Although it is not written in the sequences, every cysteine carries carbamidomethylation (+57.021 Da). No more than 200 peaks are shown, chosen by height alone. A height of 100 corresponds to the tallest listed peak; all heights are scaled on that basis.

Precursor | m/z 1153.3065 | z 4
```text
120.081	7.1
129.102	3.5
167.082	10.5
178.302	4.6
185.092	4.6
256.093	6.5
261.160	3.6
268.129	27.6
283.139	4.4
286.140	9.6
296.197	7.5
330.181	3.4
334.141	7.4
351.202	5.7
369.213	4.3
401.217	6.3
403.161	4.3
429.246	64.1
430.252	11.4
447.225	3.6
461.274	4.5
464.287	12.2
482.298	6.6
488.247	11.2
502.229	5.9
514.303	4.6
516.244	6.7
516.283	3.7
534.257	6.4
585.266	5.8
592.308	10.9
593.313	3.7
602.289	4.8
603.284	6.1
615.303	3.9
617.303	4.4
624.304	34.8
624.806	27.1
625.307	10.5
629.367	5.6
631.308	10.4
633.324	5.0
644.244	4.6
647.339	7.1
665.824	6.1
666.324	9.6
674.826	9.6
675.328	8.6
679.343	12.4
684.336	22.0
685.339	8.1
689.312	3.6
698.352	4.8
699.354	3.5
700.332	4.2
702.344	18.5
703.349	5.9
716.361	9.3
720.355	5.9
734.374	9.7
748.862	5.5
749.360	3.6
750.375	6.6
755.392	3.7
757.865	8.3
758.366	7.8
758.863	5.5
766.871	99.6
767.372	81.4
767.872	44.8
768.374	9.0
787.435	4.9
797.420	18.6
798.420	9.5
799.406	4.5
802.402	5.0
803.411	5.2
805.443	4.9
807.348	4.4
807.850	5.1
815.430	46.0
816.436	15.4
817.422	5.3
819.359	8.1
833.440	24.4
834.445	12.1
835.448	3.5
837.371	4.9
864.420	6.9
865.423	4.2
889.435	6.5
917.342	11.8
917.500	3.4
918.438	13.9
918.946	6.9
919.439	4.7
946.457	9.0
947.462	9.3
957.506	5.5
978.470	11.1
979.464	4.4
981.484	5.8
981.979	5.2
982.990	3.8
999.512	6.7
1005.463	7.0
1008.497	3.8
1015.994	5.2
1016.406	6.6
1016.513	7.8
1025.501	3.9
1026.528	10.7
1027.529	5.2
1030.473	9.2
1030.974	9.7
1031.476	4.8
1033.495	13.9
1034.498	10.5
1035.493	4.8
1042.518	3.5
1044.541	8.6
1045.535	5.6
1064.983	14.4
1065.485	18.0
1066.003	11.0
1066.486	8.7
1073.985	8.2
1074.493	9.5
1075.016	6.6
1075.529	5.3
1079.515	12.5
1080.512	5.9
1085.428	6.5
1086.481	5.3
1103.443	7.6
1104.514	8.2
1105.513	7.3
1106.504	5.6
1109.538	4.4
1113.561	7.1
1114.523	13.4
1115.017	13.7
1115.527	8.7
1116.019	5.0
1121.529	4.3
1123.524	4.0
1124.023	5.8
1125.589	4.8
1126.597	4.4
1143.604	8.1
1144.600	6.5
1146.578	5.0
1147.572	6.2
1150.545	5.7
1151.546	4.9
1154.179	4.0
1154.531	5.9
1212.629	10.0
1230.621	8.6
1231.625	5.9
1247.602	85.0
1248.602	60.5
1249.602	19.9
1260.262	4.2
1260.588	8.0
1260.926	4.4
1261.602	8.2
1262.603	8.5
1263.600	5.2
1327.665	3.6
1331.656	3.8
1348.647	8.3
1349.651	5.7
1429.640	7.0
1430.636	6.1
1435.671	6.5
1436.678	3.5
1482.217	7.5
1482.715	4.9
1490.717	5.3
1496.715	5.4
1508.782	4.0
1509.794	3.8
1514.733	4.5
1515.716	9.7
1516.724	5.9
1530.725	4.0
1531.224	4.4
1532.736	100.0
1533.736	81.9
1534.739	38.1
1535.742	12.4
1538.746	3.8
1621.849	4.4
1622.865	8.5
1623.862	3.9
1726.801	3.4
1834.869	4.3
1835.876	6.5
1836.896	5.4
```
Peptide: none found
Precursor neutral mass: 4609.197 Da

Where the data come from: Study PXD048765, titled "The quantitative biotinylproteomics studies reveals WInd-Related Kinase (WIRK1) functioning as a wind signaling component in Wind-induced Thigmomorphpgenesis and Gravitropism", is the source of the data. The sample material stems from Arabidopsis thaliana. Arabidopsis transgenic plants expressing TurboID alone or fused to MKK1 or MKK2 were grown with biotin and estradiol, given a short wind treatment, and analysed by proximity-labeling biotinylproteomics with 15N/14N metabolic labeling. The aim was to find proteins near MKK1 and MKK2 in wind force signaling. Recorded for this sample: material: aerial parts; treatment: wind 4 m/s for 5 min; genotype: MKK1-TurboID transgenic. MS/MS acquired on Orbitrap Fusion Lumos.